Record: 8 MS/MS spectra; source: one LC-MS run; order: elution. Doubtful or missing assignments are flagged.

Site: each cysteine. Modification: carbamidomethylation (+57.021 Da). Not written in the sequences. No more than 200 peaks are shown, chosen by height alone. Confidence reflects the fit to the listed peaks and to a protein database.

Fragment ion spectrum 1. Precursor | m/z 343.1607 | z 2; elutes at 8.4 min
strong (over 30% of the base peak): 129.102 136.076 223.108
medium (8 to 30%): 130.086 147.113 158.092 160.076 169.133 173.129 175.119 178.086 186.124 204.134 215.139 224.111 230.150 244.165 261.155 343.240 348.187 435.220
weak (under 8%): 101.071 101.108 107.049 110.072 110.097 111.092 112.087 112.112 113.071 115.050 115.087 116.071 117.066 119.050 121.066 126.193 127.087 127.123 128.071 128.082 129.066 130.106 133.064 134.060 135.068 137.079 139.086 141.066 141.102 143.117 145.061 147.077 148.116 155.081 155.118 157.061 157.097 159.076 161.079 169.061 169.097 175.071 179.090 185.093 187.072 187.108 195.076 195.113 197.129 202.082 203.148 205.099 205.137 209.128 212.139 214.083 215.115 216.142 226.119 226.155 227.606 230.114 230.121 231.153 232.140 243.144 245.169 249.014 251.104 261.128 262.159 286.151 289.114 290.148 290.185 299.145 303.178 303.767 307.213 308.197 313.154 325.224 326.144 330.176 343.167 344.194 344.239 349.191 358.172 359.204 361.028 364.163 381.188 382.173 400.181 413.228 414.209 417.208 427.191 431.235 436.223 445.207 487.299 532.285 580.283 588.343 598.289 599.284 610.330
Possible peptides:
#1 SYSSGGK (0.95)
Elemental formula: C28H44N8O12 | Precursor error: -1.5 ppm | From protein: Phosphoglucomutase 1 (Pgm1, Q9VUY9) | Neutral mass: 684.307 Da | Residues the ladder does not order: none
Fragment matches: 101.11 (imm. K), 115.05 (int GG), 117.07 (int SG-CO), 129.10 (y1-H2O), 130.09 (y1-NH3), 130.11 (y1-H2O 13C), 136.08 (imm. Y), 137.08 (imm. Y 13C), 145.06 (int SG), 147.08 (int SS-CO), 147.11 (y1), 148.12 (y1 13C), 157.06 (int SS-H2O), 175.07 (int SS), 186.12 (y2-H2O), 187.11 (y2-NH3), 202.08 (int SGG), 204.13 (y2), 205.14 (y2 13C), 223.11 (a2), 224.11 (a2 13C), 243.14 (y3-H2O), 251.10 (b2), 261.16 (y3), 262.16 (y3 13C), 289.11 (int SSGG), 330.18 (y4-H2O), 348.19 (y4), 349.19 (y4 13C), 417.21 (y5-H2O), 435.22 (y5), 436.22 (y5 13C), 598.29 (y6)

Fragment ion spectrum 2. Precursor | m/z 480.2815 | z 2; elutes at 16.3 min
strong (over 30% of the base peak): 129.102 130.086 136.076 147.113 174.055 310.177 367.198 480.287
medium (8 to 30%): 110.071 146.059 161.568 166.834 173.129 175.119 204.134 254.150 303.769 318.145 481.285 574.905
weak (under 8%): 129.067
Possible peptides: unidentified
Neutral mass: 958.548 Da

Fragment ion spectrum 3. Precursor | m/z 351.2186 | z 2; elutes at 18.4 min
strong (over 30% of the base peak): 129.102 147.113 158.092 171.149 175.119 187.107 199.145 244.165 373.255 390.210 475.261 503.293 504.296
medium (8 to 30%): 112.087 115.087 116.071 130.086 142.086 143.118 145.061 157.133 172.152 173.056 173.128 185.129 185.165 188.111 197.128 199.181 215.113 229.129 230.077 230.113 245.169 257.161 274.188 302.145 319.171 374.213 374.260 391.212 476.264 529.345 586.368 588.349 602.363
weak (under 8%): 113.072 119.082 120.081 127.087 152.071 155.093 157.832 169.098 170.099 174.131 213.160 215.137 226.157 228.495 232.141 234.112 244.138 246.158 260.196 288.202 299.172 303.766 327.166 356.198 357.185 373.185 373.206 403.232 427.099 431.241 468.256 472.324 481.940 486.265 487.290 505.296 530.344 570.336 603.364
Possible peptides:
#1 VVLASGR (0.95)
Elemental formula: C30H56N10O9 | Precursor error: -0.7 ppm | Neutral mass: 700.423 Da | Residues the ladder does not order: none
Fragment matches: 112.09 (imm. R-NH3), 145.06 (int SG), 157.13 (int LA-CO), 158.09 (y1-NH3), 171.15 (a2), 172.15 (a2 13C), 175.12 (y1), 185.13 (int LA), 185.17 (int VL-CO), 199.15 (b2), 213.16 (int VL), 215.11 (y2-NH3), 232.14 (y2), 302.15 (y3-NH3), 319.17 (y3), 373.19 (y4-NH3), 390.21 (y4), 391.21 (y4 13C), 486.27 (y5-NH3), 503.29 (y5), 504.30 (y5 13C), 505.30 (y5 13C2), 602.36 (y6), 603.36 (y6 13C)

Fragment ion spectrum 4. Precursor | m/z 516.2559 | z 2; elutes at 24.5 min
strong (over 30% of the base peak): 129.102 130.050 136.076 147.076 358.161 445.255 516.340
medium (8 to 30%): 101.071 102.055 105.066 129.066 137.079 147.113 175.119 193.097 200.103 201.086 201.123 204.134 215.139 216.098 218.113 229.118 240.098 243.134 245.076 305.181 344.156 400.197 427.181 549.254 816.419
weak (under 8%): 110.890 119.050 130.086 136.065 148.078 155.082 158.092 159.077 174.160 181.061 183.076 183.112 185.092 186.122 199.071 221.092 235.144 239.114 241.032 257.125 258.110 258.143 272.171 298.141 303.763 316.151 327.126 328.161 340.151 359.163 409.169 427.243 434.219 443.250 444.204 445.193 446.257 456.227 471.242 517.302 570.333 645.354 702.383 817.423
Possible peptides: unknown
Neutral mass: 1030.497 Da

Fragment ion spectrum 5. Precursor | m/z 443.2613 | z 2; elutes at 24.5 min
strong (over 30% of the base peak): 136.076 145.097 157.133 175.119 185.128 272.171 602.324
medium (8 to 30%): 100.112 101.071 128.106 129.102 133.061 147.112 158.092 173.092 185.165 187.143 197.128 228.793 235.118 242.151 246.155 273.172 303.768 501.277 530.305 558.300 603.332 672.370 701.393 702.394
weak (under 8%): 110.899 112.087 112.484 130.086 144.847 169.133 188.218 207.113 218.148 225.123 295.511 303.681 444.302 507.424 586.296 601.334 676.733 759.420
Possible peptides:
#1 ALVTGPTAR (0.85)
Elemental formula: C38H68N12O12 | Precursor error: +0.1 ppm | Neutral mass: 884.508 Da | Residues the ladder does not order: A1-L2, G5-T7
Fragment matches: 112.09 (imm. R-NH3), 157.13 (a2), 158.09 (y1-NH3), 175.12 (y1), 185.13 (b2), 246.16 (y2), 501.28 (y5), 602.32 (y6), 603.33 (y6 13C), 701.39 (y7), 702.39 (y7 13C)

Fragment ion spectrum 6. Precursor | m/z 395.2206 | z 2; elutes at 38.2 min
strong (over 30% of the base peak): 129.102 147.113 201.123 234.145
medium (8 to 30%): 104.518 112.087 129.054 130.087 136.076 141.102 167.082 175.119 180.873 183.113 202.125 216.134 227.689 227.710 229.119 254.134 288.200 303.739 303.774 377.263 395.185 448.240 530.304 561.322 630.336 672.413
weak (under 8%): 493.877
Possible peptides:
#1 DLLDVSK (0.80)
Neutral mass: 788.427 Da
Fragment matches: 129.10 (y1-H2O), 130.09 (y1-NH3), 147.11 (y1), 201.12 (a2), 202.13 (a2 13C), 216.13 (y2-H2O), 229.12 (b2), 234.15 (y2), 448.24 (y4), 561.32 (y5)

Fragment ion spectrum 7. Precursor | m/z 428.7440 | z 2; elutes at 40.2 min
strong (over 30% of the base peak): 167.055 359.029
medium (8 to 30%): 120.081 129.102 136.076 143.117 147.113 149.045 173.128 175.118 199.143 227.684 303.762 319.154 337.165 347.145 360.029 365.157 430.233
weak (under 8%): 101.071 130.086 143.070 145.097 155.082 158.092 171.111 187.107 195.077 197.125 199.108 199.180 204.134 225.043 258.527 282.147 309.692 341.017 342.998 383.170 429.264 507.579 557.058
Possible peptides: no reliable match
Neutral mass: 855.473 Da

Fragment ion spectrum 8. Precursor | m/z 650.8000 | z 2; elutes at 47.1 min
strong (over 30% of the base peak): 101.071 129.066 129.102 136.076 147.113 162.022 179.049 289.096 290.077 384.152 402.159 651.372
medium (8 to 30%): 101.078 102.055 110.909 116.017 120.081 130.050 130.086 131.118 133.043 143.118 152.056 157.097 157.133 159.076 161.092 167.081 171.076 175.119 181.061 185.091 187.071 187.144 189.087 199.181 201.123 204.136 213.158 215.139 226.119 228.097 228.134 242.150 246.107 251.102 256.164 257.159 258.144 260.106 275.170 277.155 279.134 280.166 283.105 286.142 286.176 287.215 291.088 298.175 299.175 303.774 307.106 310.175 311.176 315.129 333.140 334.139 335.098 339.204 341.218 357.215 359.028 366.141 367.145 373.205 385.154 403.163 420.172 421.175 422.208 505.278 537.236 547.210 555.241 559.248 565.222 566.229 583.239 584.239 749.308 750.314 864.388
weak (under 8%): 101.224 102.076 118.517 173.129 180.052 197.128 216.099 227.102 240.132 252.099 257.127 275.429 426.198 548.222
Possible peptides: unidentified
Neutral mass: 1299.585 Da

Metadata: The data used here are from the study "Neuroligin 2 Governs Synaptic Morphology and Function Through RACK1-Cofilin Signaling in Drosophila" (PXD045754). The analysed material came from Drosophila melanogaster. Pull-down of protein complexes from Drosophila adult head lysates with GFP-Trap agarose or GST antibody plus Protein A/G agarose; trypsin digestion; LC-MS/MS on Q Exactive; searched against UniProt Drosophila proteins. Recorded for this sample: extract: affinity pull-down. Digestion enzyme: trypsin. Instrument used: Q Exactive. Fragmentation used: HCD.